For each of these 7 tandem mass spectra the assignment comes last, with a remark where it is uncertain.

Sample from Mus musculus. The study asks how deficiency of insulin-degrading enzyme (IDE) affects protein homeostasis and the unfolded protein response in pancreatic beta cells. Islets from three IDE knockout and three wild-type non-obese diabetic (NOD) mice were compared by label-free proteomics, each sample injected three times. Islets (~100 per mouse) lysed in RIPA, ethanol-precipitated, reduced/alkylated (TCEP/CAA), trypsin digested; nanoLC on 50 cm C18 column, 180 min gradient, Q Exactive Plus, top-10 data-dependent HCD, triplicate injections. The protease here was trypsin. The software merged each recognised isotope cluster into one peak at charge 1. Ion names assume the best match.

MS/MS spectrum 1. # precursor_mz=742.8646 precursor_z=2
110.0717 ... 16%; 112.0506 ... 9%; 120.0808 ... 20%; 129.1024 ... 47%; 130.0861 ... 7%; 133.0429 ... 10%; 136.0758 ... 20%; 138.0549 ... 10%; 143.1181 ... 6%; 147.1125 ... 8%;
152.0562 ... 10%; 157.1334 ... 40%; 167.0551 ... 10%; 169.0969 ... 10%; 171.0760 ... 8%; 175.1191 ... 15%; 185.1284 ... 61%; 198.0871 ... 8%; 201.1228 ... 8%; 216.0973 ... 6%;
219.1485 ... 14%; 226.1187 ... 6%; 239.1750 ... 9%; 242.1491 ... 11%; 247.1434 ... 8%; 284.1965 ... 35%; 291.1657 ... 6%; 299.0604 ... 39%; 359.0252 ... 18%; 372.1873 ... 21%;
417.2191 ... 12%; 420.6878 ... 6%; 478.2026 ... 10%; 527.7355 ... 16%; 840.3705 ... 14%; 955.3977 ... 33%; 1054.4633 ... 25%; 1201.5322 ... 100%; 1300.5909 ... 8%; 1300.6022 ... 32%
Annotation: 175.1191 y1, 417.2191 y3, 840.3705 y6, 420.6878 y6²⁺, 955.3977 y7, 478.2026 y7²⁺, 1054.4633 y8, 527.7355 y8²⁺, 1201.5322 y9, 1300.6022 y10, 185.1284 b2, 284.1965 b3, 157.1334 a2, 219.1485 internal VF-CO, 247.1434 internal VF, 110.0717 imm(H), 120.0808 imm(F)
Likeliest peptide: ALVFVDNH[+57.0215]DNQR
ID confidence: 60%
Alternatives: ALVFVDNHD[+57.0215]NQR (15%)
Observed mass: 1483.715 Da

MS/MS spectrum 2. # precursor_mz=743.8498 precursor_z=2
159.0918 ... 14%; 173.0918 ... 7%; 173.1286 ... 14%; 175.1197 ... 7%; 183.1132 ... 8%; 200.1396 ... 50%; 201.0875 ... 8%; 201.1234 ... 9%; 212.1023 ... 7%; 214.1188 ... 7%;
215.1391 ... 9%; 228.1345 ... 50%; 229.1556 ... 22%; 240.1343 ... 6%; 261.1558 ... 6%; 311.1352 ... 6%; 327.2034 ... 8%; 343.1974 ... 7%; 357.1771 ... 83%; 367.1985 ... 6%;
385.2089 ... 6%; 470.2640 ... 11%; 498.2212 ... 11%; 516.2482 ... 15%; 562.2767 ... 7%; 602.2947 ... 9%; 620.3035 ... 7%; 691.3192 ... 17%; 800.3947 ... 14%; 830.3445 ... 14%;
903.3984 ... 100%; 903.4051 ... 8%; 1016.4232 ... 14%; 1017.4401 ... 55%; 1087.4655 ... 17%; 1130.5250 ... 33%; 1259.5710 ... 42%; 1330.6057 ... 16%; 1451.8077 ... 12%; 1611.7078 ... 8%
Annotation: 175.1197 y1, 562.2767 y4, 691.3192 y5, 903.3984 y7, 1017.4401 y8, 1130.5250 y9, 1259.5710 y10, 1330.6057 y11, 228.1345 b2, 357.1771 b3, 470.2640 b4, 200.1396 a2, 173.0918 internal AE-CO, 201.0875 internal AE, 212.1023 internal NP
Likeliest peptide: [+57.0215]-VAELNPDENC[+57.0215]IR
ID confidence: 85%
Mods: carbamidomethylation on the N-terminus and carbamidomethylation on C10 | Chemical formula: C60H99N19O23S | Calculated monoisotopic mass: 1485.6882 Da | Precursor error: -2.1 ppm | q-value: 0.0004 | Protein: Sulfide:quinone oxidoreductase, mitochondrial (Sqor, Q9R112) | Observed mass: 1485.685 Da

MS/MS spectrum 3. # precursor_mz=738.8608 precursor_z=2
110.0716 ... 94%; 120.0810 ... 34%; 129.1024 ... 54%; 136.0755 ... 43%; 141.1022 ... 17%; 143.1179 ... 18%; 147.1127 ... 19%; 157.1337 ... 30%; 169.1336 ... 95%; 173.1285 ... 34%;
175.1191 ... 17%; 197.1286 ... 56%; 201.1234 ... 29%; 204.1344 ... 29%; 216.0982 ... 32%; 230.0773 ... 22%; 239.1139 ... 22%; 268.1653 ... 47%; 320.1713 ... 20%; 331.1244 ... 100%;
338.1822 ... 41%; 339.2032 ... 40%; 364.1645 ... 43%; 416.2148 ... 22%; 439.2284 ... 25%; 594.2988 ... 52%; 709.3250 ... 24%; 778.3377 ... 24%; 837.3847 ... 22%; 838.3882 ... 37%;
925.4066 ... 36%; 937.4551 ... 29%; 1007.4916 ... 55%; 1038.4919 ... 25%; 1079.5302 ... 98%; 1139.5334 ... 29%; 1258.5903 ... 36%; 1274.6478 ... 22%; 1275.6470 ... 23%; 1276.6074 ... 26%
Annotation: 147.1127 y1, 778.3377 y6, 925.4066 y7, 1038.4919 y8, 1139.5334 y9, 1276.6074 y10, 201.1234 b2, 338.1822 b3, 439.2284 b4, 129.1024 y1-H2O, 1258.5903 y10-H2O, 320.1713 b3-H2O, 173.1285 a2, 110.0716 imm(H), 120.0810 imm(F)
Likeliest peptide: SLHTLFGDE[+57.0215]LC[+57.0215]K
ID confidence: 40%
Alternatives: SLHTLFGD[+57.0215]ELC[+57.0215]K (25%); SLHTLFGDELC[+57.0215]K[+57.0215] (10%)
Observed mass: 1475.707 Da

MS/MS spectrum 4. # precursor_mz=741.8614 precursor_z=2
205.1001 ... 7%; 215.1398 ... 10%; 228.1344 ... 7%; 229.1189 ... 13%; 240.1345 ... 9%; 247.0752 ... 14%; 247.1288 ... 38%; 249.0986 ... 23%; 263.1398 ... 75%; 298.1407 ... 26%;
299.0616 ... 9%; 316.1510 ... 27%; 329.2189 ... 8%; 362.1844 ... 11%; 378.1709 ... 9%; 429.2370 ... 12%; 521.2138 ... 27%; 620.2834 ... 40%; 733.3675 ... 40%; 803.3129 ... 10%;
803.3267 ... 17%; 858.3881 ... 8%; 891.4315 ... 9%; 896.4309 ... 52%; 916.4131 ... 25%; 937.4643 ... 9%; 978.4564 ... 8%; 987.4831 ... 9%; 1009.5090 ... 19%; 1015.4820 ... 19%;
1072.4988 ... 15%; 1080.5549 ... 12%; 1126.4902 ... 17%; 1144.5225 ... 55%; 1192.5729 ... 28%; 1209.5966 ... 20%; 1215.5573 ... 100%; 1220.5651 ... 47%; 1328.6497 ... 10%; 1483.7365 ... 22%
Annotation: 620.2834 y5, 733.3675 y6, 896.4309 y7, 229.1189 b2, 316.1510 y3-NH3
Likeliest peptide: DLLNMYIE[+57.0215]TEGK
ID confidence: 25%
Alternatives: DLLNMYIETE[+57.0215]GK (15%)
Observed mass: 1481.708 Da

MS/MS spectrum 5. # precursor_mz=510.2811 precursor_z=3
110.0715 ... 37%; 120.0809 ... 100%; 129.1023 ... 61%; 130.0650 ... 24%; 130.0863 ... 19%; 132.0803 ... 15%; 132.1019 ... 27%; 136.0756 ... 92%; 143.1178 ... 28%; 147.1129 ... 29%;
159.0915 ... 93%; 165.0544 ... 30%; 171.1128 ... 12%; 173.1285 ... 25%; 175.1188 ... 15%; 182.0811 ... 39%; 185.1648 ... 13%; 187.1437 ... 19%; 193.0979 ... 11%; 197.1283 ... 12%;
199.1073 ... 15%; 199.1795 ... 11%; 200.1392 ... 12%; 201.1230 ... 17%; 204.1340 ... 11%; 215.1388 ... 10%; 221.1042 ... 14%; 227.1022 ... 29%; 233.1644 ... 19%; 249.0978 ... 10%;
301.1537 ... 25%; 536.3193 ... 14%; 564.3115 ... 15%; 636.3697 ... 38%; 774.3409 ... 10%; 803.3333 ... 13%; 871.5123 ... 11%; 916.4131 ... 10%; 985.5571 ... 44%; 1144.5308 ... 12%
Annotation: 132.1019 y1, 171.1128 b2, 871.5123 b8, 985.5571 b9, 143.1178 a2, 110.0715 imm(H), 159.0915 imm(W)
Likeliest peptide: AVVHTHLLNPEWL
ID confidence: 65%
Observed mass: 1527.821 Da

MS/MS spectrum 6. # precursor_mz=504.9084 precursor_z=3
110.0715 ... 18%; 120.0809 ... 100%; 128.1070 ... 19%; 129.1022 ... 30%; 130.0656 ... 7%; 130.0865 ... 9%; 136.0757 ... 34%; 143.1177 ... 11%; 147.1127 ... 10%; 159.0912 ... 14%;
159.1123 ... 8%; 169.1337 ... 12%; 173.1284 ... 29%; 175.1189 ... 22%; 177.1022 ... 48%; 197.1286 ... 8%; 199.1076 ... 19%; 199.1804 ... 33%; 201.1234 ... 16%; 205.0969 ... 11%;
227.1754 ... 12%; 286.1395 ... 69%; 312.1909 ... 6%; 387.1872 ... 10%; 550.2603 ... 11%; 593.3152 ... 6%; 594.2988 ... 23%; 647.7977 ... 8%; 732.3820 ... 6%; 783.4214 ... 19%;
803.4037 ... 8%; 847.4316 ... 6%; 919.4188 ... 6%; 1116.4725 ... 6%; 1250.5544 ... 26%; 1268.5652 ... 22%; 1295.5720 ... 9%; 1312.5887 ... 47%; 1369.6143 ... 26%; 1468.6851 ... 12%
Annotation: 175.1189 y1, 594.2988 y5, 1116.4725 y10, 1312.5887 y12, 201.1234 b2, 919.4188 b9, 1295.5720 y12-NH3, 647.7977 y12-H2O²⁺, 173.1284 a2, 120.0809 imm(F)
Likeliest peptide: VTPVAAVQDGFTNR with a calcium ion in place of two protons (+37.947 Da); the site is not settled
ID confidence: 30%
Observed mass: 1511.703 Da

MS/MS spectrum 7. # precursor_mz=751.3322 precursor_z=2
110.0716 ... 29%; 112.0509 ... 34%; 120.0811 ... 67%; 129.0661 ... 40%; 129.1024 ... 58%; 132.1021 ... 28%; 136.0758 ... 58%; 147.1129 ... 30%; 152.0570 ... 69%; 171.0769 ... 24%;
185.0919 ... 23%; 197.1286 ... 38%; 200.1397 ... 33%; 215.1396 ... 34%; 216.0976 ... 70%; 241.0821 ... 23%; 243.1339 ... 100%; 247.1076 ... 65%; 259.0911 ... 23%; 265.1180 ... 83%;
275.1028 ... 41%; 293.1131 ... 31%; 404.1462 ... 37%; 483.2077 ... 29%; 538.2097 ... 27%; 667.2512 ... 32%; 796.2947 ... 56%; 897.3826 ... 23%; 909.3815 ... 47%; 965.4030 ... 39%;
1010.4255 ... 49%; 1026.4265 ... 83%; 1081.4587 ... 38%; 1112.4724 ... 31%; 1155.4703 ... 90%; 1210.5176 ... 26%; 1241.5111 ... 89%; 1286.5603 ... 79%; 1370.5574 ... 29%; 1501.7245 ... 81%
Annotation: 132.1021 y1, 1286.5603 y10, 216.0976 b2, 965.4030 b8, 483.2077 b8²⁺, 1112.4724 b9, 1241.5111 b10, 1370.5574 b11, 243.1339 y2-H2O, 110.0716 imm(H), 120.0811 imm(F)
Likeliest peptide: TNPHREDDFEEL
ID confidence: 80%
Observed mass: 1500.650 Da